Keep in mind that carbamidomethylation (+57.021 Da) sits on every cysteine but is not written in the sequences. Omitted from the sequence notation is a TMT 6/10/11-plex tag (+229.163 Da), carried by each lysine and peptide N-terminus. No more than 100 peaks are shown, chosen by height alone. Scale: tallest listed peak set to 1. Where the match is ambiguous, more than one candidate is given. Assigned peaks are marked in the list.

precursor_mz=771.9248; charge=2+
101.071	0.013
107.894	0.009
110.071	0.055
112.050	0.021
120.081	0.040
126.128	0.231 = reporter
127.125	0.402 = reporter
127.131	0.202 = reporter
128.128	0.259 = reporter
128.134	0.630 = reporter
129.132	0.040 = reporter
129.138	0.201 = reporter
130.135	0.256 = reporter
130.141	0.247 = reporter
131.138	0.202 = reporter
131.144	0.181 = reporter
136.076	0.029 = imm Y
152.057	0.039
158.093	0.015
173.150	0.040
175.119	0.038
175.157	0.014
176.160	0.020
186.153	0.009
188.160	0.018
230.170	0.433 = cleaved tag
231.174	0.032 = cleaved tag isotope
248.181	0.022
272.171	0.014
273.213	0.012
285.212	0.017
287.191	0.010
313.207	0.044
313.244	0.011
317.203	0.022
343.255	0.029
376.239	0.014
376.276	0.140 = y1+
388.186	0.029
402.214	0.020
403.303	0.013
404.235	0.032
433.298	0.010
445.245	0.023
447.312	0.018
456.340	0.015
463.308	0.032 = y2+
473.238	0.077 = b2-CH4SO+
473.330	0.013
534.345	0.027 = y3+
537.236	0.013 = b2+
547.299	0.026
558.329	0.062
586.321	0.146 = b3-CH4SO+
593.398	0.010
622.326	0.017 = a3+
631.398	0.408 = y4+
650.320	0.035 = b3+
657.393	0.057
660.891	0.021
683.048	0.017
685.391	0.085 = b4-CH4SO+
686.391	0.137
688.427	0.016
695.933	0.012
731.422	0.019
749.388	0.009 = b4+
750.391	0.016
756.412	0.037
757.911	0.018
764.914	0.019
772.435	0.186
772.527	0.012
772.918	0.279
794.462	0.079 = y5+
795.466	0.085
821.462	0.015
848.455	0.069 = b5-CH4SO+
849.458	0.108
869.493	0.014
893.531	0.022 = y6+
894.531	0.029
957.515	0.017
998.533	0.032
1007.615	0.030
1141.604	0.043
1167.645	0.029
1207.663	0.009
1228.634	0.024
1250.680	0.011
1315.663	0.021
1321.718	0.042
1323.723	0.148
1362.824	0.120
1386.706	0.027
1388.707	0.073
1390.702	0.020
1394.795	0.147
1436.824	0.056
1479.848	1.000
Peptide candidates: {"M[Oxidation]CLVYPASK": 0.99}
Formula: C63[13C]8H117N13[15N]2O18S2
Error: -0.1 ppm
Bonds covered: 7 of 8
Protein: Cytoskeleton-associated protein 5 (CKAP5, Q14008)
Protein's organism: Homo sapiens
Observed mass: 1541.835 Da

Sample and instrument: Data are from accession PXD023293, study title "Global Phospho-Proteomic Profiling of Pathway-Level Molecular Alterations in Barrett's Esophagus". Species: Homo sapiens. Sample details: material: esophageal biopsy; multiplexed: Barrett's esophagus, paired adjacent normal and non-Barrett's control biopsies. Proteolysis was carried out with trypsin. Instrument = Q Exactive HF-X. Processing: isotope clusters collapsed and converted to charge 1; other peaks left as measured.